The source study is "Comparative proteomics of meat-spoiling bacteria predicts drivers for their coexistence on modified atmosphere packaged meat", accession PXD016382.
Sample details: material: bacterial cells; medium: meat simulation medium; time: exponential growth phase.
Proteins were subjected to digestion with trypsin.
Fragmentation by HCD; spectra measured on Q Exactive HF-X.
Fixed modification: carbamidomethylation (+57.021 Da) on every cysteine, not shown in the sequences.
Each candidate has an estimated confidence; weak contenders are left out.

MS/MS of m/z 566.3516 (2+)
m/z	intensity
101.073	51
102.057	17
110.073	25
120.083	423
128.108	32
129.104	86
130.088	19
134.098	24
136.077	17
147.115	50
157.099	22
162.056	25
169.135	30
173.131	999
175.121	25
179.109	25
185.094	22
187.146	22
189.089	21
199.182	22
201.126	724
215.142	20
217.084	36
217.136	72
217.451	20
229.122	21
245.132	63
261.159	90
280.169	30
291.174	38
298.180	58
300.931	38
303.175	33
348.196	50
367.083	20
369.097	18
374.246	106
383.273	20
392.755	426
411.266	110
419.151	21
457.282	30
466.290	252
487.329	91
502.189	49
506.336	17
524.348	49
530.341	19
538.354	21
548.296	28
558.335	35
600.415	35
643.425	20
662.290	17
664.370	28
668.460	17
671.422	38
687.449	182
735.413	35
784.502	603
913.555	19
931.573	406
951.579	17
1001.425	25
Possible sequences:
1. TVFPSLLIGGK | 99%
Calculated mass: 1130.6699 Da
Precursor mass error: +16.5 ppm
Intensity explained: 84%
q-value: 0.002
Protein: serine-type D-Ala-D-Ala carboxypeptidase (RAK27_15080, A0AAW9K5Y1)
Position in protein: 19-29
Measured neutral mass: 1130.689 Da
Termini: one end was not made by the enzyme
Order not shown by the fragments: T1-V2
Marked peaks: 120.08 is imm F | 129.10 is y(1)-H2O | 130.09 is y(1)-NH3 | 147.12 is y(1) | 157.10 is internal-PS-CO | 173.13 is a(2) | 185.09 is internal-PS | 201.13 is b(2) | 217.14 is internal-FP-CO | 245.13 is internal-FP | 261.16 is y(3) | 280.17 is internal-PSL-H2O | 298.18 is internal-PSL | 348.20 is b(3) | 374.25 is y(4) | 392.76 is y(8)²⁺ | 411.27 is internal-PSLL | 457.28 is y(9)-H2O²⁺ | 466.29 is y(9)²⁺ | 487.33 is y(5) | 524.35 is internal-PSLLI | 600.42 is y(6) | 687.45 is y(7) | 784.50 is y(8) | 913.56 is y(9)-H2O | 931.57 is y(9)